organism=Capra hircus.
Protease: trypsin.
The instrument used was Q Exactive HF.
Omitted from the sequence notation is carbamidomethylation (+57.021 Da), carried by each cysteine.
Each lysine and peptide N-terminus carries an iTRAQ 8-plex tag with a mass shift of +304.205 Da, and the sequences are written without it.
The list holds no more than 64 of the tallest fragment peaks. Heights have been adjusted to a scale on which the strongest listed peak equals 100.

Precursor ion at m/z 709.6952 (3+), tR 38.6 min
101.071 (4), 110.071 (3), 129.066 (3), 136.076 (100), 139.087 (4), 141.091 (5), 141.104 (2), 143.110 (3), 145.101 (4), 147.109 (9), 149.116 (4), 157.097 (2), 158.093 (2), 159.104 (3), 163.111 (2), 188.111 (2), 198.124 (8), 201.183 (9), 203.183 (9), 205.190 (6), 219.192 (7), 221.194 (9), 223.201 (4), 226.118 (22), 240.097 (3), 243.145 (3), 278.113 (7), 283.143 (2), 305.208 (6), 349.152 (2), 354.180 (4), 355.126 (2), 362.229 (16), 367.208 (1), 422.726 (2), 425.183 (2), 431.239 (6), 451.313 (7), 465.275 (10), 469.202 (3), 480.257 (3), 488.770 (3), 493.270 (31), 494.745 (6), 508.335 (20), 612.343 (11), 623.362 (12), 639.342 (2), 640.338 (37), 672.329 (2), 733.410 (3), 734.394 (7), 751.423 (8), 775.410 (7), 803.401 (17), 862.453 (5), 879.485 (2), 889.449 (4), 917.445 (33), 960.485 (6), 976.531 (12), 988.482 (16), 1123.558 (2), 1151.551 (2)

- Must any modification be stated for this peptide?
  No, nothing to report.

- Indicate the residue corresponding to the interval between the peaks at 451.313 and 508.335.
  The observed gap, 57.022, agrees with the residue mass of glycine (G), 57.021.

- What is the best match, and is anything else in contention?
  GMFYNAYPQQDGK
Confidence in the match: confident, 99%

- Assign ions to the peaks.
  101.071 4 imm Q
110.071 3 ?
129.066 3 ?
136.076 100 imm Y
139.087 4 ?
141.091 5 ?
141.104 2 ?
143.110 3 ?
145.101 4 ?
147.109 9 ?
149.116 4 ?
157.097 2 ?
158.093 2 ?
159.104 3 ?
163.111 2 ?
188.111 2 ?
198.124 8 int PQ-CO
201.183 9 ?
203.183 9 ?
205.190 6 ?
219.192 7 ?
221.194 9 ?
223.201 4 ?
226.118 22 int PQ
240.097 3 ?
243.145 3 ?
278.113 7 int YN
283.143 2 ?
305.208 6 ?
349.152 2 ?
354.180 4 ?
355.126 2 ?
362.229 16 b1
367.208 1 y4-H2O++
422.726 2 ?
425.183 2 ?
431.239 6 y5-H2O++
451.313 7 y1
465.275 10 a2
469.202 3 int PQQD
480.257 3 y6-NH3++
488.770 3 y6++
493.270 31 b2
494.745 6 ?
508.335 20 y2
612.343 11 a3
623.362 12 y3
639.342 2 ?
640.338 37 b3
672.329 2 ?
733.410 3 y4-H2O
734.394 7 y4-NH3
751.423 8 y4
775.410 7 a4
803.401 17 b4
862.453 5 y5-NH3
879.485 2 y5
889.449 4 a5
917.445 33 b5
960.485 6 a6
976.531 12 y6
988.482 16 b6
1123.558 2 ?
1151.551 2 b7

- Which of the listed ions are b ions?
  b1, b2, b3, b4, b5, b6 and b7.

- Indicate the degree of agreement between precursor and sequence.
  By calculation the m/z is 709.6978, which means an error of -3.7 ppm.

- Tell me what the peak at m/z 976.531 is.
  That peak, m/z 976.531, is y6: the last 6 residues (PQQDGK), charge 1+.